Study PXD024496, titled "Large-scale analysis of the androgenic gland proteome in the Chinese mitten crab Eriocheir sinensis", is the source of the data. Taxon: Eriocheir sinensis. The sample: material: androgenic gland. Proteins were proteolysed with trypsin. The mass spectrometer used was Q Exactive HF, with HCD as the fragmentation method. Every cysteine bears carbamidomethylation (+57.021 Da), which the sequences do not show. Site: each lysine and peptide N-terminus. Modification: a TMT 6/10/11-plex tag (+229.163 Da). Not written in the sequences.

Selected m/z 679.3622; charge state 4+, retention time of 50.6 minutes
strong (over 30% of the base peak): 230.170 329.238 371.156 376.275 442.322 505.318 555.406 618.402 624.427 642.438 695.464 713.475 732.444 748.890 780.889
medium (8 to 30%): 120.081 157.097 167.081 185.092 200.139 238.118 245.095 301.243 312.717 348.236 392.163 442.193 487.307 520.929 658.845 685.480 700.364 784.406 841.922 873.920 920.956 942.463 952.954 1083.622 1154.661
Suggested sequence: not identified
Measured neutral mass: 2713.420 Da